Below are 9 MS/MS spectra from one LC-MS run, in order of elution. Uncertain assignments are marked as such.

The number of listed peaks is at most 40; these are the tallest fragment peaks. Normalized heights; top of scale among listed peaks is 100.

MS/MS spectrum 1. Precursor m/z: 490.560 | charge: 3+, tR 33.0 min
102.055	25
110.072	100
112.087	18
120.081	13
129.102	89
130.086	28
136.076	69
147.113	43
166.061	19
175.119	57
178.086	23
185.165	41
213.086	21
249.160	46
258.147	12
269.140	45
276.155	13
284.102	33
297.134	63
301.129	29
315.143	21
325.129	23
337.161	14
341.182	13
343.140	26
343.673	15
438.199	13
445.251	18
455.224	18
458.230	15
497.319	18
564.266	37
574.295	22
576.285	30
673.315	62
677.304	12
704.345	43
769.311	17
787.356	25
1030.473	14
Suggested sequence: [Acetyl]-YHPDKNPNEGEK, probability 0.99
Molecular formula: C63H92N18O23
Measured neutral mass: 1468.658 Da
Ions assigned:
102.055	25	Imm-E
110.072	100	Imm-H
112.087	18	?
120.081	13	?
129.102	89	y(1)-H2O
130.086	28	y(1)-NH3
136.076	69	Imm-Y
147.113	43	y(1)
166.061	19	?
175.119	57	?
178.086	23	a(1)
185.165	41	?
213.086	21	int. PD
249.160	46	?
258.147	12	y(2)-H2O
269.140	45	?
276.155	13	y(2)
284.102	33	?
297.134	63	?
301.129	29	?
315.143	21	a(2)
325.129	23	b(2)-H2O
337.161	14	y(6)++
341.182	13	int. PDK
343.140	26	b(2)
343.673	15	?
438.199	13	?
445.251	18	?
455.224	18	int. PDKN
458.230	15	y(8)++
497.319	18	?
564.266	37	y(10)++
574.295	22	?
576.285	30	?
673.315	62	y(6)
677.304	12	?
704.345	43	?
769.311	17	?
787.356	25	y(7)
1030.473	14	y(9)

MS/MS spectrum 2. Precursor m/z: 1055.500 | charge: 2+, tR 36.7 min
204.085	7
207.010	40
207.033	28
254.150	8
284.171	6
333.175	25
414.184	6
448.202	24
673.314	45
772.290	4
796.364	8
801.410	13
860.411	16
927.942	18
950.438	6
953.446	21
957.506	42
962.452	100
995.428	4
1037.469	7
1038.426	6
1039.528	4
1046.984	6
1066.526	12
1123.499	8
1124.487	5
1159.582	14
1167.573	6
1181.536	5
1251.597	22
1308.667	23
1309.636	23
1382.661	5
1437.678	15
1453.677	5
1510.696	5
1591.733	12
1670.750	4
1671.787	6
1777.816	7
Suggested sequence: SVPGVC[Carbamidomethyl]GASQTHQKPQN[Deamidated]GEK, probability 0.99
Molecular formula: C86H140N28O32S
Measured neutral mass: 2108.985 Da
Ions assigned:
204.085	7	?
207.010	40	?
207.033	28	?
254.150	8	int. VPG
284.171	6	?
333.175	25	y(3)
414.184	6	?
448.202	24	y(4)
673.314	45	y(6)
772.290	4	?
796.364	8	?
801.410	13	y(7)
860.411	16	?
927.942	18	?
950.438	6	?
953.446	21	y(18)-H2O++
957.506	42	?
962.452	100	y(18)++
995.428	4	?
1037.469	7	?
1038.426	6	?
1039.528	4	?
1046.984	6	p-NH3++
1066.526	12	y(9)
1123.499	8	?
1124.487	5	?
1159.582	14	?
1167.573	6	y(10)
1181.536	5	b(12)
1251.597	22	?
1308.667	23	?
1309.636	23	?
1382.661	5	y(12)
1437.678	15	b(14)
1453.677	5	?
1510.696	5	?
1591.733	12	?
1670.750	4	y(15)
1671.787	6	?
1777.816	7	b(17)

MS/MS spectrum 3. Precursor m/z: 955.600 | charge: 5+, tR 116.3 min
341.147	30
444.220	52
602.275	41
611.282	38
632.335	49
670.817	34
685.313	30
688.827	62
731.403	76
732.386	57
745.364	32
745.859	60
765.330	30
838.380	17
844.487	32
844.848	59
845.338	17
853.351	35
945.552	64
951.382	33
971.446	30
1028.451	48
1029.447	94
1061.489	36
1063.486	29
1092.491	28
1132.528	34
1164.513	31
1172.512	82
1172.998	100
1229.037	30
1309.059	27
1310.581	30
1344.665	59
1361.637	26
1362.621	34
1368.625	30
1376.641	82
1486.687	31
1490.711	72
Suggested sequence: YC[Carbamidomethyl]PAHHSPLSAFC[Carbamidomethyl]C[Carbamidomethyl]PDQQC[Carbamidomethyl]IC[Carbamidomethyl]QDC[Carbamidomethyl]C[Carbamidomethyl]QEHSGHTIVSLDAAR at M+1, probability 0.80
Measured neutral mass: 4772.964 Da (M+1 peak)
Ions assigned:
341.147	30	int. PDQ
444.220	52	?
602.275	41	b(11)-H2O++
611.282	38	b(11)++
632.335	49	y(6)
670.817	34	?
685.313	30	?
688.827	62	?
731.403	76	y(7)
732.386	57	?
745.364	32	?
745.859	60	?
765.330	30	?
838.380	17	?
844.487	32	y(8)
844.848	59	b(14)++
845.338	17	?
853.351	35	b(7)
945.552	64	y(9)
951.382	33	?
971.446	30	?
1028.451	48	y(18)++
1029.447	94	?
1061.489	36	?
1063.486	29	b(9)
1092.491	28	y(19)++
1132.528	34	b(10)-H2O
1164.513	31	?
1172.512	82	y(20)++
1172.998	100	?
1229.037	30	y(21)++
1309.059	27	y(22)++
1310.581	30	?
1344.665	59	?
1361.637	26	?
1362.621	34	?
1368.625	30	b(12)
1376.641	82	?
1486.687	31	?
1490.711	72	?

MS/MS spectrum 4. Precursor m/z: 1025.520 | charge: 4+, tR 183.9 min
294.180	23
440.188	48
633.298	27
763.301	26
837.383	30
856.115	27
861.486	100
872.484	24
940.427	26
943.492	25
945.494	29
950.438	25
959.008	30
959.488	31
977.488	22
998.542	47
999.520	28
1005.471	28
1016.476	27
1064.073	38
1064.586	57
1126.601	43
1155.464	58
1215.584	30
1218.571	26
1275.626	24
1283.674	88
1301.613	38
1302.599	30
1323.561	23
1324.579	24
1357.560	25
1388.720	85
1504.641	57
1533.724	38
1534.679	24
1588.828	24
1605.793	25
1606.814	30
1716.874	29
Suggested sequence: GM[Oxidation]NPPSYYTQPAPIPNNNPITVQTVYVQHPITFLDR, probability 0.90
Molecular formula: C186H280N48O55S
Measured neutral mass: 4098.051 Da
Ions assigned:
294.180	23	?
440.188	48	int. PNNN
633.298	27	?
763.301	26	b(7)
837.383	30	?
856.115	27	y(22)+++
861.486	100	y(7)
872.484	24	?
940.427	26	?
943.492	25	?
945.494	29	?
950.438	25	?
959.008	30	y(16)++
959.488	31	?
977.488	22	?
998.542	47	y(8)
999.520	28	?
1005.471	28	?
1016.476	27	?
1064.073	38	y(18)++
1064.586	57	?
1126.601	43	y(9)
1155.464	58	b(10)
1215.584	30	?
1218.571	26	?
1275.626	24	?
1283.674	88	y(22)++
1301.613	38	?
1302.599	30	?
1323.561	23	b(12)
1324.579	24	?
1357.560	25	?
1388.720	85	y(11)
1504.641	57	?
1533.724	38	b(14)
1534.679	24	?
1588.828	24	y(13)
1605.793	25	?
1606.814	30	?
1716.874	29	y(14)

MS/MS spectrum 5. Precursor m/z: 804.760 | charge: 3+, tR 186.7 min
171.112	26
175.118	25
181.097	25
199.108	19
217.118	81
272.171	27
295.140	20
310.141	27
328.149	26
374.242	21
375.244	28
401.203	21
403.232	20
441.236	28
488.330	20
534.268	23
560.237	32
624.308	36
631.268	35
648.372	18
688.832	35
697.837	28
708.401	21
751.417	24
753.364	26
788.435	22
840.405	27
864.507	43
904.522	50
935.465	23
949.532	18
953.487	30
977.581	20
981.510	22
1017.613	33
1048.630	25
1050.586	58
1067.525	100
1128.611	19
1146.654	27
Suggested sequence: PGFATHAASINPTELVPYGLSLR at M+1, probability 0.90
Molecular formula: C110H171N29O32
Measured neutral mass: 2411.258 Da (M+1 peak)
Ions assigned:
171.112	26	int. GL
175.118	25	y(1)
181.097	25	int. PT-H2O
199.108	19	int. PT
217.118	81	?
272.171	27	?
295.140	20	?
310.141	27	int. PTE-H2O
328.149	26	int. PTE
374.242	21	?
375.244	28	?
401.203	21	?
403.232	20	y(7)++
441.236	28	int. PTEL
488.330	20	?
534.268	23	b(11)++
560.237	32	?
624.308	36	b(13)-H2O++
631.268	35	?
648.372	18	?
688.832	35	b(14)-H2O++
697.837	28	b(14)++
708.401	21	y(6)
751.417	24	?
753.364	26	b(8)
788.435	22	y(7)-NH3
840.405	27	b(9)
864.507	43	?
904.522	50	y(8)
935.465	23	b(10)-H2O
949.532	18	?
953.487	30	b(10)
977.581	20	?
981.510	22	?
1017.613	33	y(9)
1048.630	25	?
1050.586	58	?
1067.525	100	b(11)
1128.611	19	?
1146.654	27	y(10)

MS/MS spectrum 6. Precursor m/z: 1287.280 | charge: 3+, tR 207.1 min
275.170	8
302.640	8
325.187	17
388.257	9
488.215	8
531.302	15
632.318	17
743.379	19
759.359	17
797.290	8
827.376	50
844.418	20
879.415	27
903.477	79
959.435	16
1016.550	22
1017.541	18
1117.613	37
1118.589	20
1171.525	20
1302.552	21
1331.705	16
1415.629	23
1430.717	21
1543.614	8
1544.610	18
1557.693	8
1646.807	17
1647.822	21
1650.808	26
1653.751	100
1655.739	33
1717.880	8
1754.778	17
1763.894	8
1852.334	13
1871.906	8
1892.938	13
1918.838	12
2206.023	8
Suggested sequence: HGIGLSTSSDSEMITQLLAYTPPQEQDDTPDWVAR at M+1, probability 0.90
Molecular formula: C166H256N44O60S
Measured neutral mass: 3858.818 Da (M+1 peak)
Ions assigned:
275.170	8	?
302.640	8	?
325.187	17	?
388.257	9	?
488.215	8	?
531.302	15	y(4)
632.318	17	?
743.379	19	y(6)
759.359	17	?
797.290	8	?
827.376	50	y(14)++
844.418	20	y(7)
879.415	27	b(17)++
903.477	79	?
959.435	16	y(16)++
1016.550	22	?
1017.541	18	?
1117.613	37	?
1118.589	20	?
1171.525	20	b(12)
1302.552	21	b(13)
1331.705	16	?
1415.629	23	b(14)
1430.717	21	?
1543.614	8	?
1544.610	18	?
1557.693	8	?
1646.807	17	?
1647.822	21	?
1650.808	26	?
1653.751	100	y(14)
1655.739	33	b(31)-H2O++
1717.880	8	?
1754.778	17	y(15)
1763.894	8	?
1852.334	13	y(34)-H2O++
1871.906	8	?
1892.938	13	?
1918.838	12	?
2206.023	8	b(21)

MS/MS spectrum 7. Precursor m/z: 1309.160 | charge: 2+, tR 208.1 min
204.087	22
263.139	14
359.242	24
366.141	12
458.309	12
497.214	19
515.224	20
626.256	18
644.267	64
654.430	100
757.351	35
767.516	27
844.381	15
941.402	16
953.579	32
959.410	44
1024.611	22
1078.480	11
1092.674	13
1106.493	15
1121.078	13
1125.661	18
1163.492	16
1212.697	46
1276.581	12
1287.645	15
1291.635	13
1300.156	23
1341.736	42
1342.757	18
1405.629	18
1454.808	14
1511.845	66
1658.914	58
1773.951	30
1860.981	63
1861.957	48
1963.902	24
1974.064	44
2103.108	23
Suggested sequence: [Acetyl]-TFSHELSDFGLESTAGEIPVVAIR, probability 0.99
Molecular formula: C117H181N29O39
Measured neutral mass: 2616.305 Da
Ions assigned:
204.087	22	?
263.139	14	a(2)
359.242	24	y(3)
366.141	12	?
458.309	12	y(4)
497.214	19	b(4)-H2O
515.224	20	b(4)
626.256	18	b(5)-H2O
644.267	64	b(5)
654.430	100	y(6)
757.351	35	b(6)
767.516	27	y(7)
844.381	15	b(7)
941.402	16	b(8)-H2O
953.579	32	y(9)
959.410	44	b(8)
1024.611	22	y(10)
1078.480	11	a(9)
1092.674	13	?
1106.493	15	b(9)
1121.078	13	?
1125.661	18	y(11)
1163.492	16	b(10)
1212.697	46	y(12)
1276.581	12	b(11)
1287.645	15	?
1291.635	13	?
1300.156	23	p-H2O++
1341.736	42	y(13)
1342.757	18	?
1405.629	18	b(12)
1454.808	14	y(14)
1511.845	66	y(15)
1658.914	58	y(16)
1773.951	30	y(17)
1860.981	63	y(18)
1861.957	48	?
1963.902	24	b(18)
1974.064	44	y(19)
2103.108	23	y(20)

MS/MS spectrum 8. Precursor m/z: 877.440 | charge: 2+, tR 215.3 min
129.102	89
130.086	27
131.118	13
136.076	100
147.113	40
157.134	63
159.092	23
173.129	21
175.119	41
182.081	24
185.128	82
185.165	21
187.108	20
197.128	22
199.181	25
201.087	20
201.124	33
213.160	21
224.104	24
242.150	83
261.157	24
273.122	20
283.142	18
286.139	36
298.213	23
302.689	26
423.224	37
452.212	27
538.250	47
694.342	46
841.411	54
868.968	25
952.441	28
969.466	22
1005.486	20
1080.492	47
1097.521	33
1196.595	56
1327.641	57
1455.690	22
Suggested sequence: ALLQMVQQFGVDFEK at M+1, probability 0.70; alternatively ALLQ[Deamidated]MVQQFGVDFEK, probability 0.20
Measured neutral mass: 1752.865 Da (M+1 peak)
Ions assigned (first sequence):
129.102	89	y(1)-H2O
130.086	27	y(1)-NH3
131.118	13	?
136.076	100	?
147.113	40	y(1)
157.134	63	a(2)
159.092	23	?
173.129	21	?
175.119	41	?
182.081	24	?
185.128	82	b(2)
185.165	21	?
187.108	20	?
197.128	22	?
199.181	25	?
201.087	20	?
201.124	33	?
213.160	21	?
224.104	24	?
242.150	83	int. LQ
261.157	24	?
273.122	20	?
283.142	18	?
286.139	36	?
298.213	23	b(3)
302.689	26	?
423.224	37	y(3)
452.212	27	?
538.250	47	y(4)
694.342	46	y(6)
841.411	54	y(7)
868.968	25	?
952.441	28	y(8)-NH3
969.466	22	y(8)
1005.486	20	?
1080.492	47	y(9)-NH3
1097.521	33	y(9)
1196.595	56	y(10)
1327.641	57	y(11)
1455.690	22	y(12)

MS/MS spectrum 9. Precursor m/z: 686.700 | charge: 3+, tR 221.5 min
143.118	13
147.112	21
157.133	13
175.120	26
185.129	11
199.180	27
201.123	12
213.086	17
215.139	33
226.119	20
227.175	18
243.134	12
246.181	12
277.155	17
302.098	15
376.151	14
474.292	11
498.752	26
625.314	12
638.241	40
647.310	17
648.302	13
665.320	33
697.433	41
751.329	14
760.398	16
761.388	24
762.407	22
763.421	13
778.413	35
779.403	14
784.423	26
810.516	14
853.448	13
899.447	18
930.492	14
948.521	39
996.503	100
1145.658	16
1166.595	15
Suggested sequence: QPVDPQLLGIPDYFDIVK at M+1, probability 0.90
Molecular formula: C97H149N21O28
Measured neutral mass: 2057.078 Da (M+1 peak)
Ions assigned:
143.118	13	?
147.112	21	y(1)
157.133	13	?
175.120	26	?
185.129	11	?
199.180	27	int. LL-CO
201.123	12	?
213.086	17	int. DP
215.139	33	?
226.119	20	b(2)
227.175	18	int. LL
243.134	12	?
246.181	12	y(2)
277.155	17	?
302.098	15	?
376.151	14	int. PDY
474.292	11	y(4)
498.752	26	y(8)++
625.314	12	?
638.241	40	int. PDYFD
647.310	17	b(6)-H2O
648.302	13	b(6)-NH3
665.320	33	b(6)
697.433	41	?
751.329	14	int. PDYFDI
760.398	16	b(7)-H2O
761.388	24	b(7)-NH3
762.407	22	?
763.421	13	?
778.413	35	b(7)
779.403	14	?
784.423	26	y(6)
810.516	14	?
853.448	13	?
899.447	18	y(7)
930.492	14	b(9)-H2O
948.521	39	b(9)
996.503	100	y(8)
1145.658	16	?
1166.595	15	y(10)

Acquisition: Origin (species): Homo sapiens. Conditions of this sample: strain: OVISE; material: cultured cells; genotype: ARID1A mutant with tet-inducible wild-type ARID1A; treatment: vehicle (DMSO); time: 96 h; medium: RPMI 1640 with 10% fetal calf serum. Digestion: trypsin. Note that fragmentation was by HCD.